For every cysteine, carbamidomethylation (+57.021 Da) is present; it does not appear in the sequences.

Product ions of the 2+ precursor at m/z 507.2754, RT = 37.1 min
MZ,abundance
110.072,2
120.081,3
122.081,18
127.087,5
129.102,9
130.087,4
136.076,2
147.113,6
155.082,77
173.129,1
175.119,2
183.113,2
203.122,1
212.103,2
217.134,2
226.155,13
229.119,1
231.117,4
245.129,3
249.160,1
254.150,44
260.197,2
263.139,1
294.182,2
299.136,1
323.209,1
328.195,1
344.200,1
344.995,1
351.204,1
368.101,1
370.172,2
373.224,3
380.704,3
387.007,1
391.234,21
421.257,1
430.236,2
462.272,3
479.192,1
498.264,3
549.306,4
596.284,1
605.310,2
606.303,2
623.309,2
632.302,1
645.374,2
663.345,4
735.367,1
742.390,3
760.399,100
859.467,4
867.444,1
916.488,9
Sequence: PGVPNSAPFK
Chance of being right: 99%
Lower-ranked matches: none
Formula: C47H72N12O13
Monoisotopic mass: 1012.5342 Da
Precursor error: +2.0 ppm
Matched intensity: 87%
Cleavages seen: 9 of 9
Source protein: Guanine nucleotide-binding protein-like 3 (GNL3, Q9BVP2)
Protein's organism: Homo sapiens
Neutral mass: 1012.536 Da
Residues whose order the peaks leave open: none
Fragment assignments: immonium F 120.081, a(2) 127.087, y(1)-18 129.102, y(1)-17 130.087, y(1) 147.113, b(2) 155.082, int(PN) 212.103, int(PF-28) 217.134, a(3) 226.155, int(PF) 245.129, b(3) 254.150, y(2) 294.182, int(PNS) 299.136, a(4) 323.209, b(4) 351.204, int(PNSA) 370.172, y(3)-18 373.224, y(7)^2 380.704, y(3) 391.234, y(8)^2 430.236, y(4) 462.272, precursor-18^2 498.264, y(5) 549.306, b(7)-18 605.310, b(7) 623.309, y(6) 663.345, y(7)-18 742.390, y(7) 760.399, y(8) 859.467, b(9) 867.444, y(9) 916.488

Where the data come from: The sample material stems from Homo sapiens. The peptide ions were fragmented by HCD.